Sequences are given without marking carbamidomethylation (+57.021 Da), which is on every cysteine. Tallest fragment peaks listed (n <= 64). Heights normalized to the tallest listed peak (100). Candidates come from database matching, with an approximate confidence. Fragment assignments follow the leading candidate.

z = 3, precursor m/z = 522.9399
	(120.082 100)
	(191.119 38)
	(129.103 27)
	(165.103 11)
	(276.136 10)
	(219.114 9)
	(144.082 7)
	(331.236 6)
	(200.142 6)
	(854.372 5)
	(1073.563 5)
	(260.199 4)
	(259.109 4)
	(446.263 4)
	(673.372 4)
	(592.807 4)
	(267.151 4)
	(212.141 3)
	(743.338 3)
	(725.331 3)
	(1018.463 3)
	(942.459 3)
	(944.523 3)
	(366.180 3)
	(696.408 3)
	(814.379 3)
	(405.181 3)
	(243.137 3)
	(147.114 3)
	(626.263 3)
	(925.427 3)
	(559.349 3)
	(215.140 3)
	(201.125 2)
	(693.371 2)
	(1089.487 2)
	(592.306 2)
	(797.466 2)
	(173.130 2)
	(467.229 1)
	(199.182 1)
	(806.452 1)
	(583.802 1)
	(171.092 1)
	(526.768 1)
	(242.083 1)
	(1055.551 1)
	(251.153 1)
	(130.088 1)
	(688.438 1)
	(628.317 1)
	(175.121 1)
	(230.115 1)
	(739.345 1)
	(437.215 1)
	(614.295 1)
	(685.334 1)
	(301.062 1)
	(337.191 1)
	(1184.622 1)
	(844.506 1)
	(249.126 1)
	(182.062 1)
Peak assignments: 120.082 = imm. F, 191.119 = a2, 200.142 = int. AK, 219.114 = b2, 249.126 = int. FT, 251.153 = int. HL, 260.199 = y2, 276.136 = int. FQ, 331.236 = y3, 366.180 = b3, 405.181 = int. FQE, 437.215 = int. HLDA, 446.263 = y4, 467.229 = int. THLD, 559.349 = y5, 592.306 = y10-H2O²⁺, 592.807 = y10-NH3²⁺, 696.408 = y6, 797.466 = y7, 854.372 = b7-NH3, 944.523 = y8, 1055.551 = y9-H2O, 1073.563 = y9
Rank 1: AFFQEFTHLDAKL
Match confidence: 0.99
Competing matches: none
PTMs: none; Elemental formula: C75H107N17O20; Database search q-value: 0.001; Specificity: one end was not made by the enzyme; Stretches of unproven order: A1-F2, K12-L13

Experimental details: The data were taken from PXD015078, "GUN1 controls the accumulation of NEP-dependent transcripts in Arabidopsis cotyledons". The biological source of the sample is Arabidopsis thaliana. The sample: strain: Col-0; genotype: wild type; material: seedlings (cotyledons); treatment: lincomycin; time: 6 days after sowing; extract: soluble protein fraction. For digestion, trypsin was used. MS instrument: Q Exactive.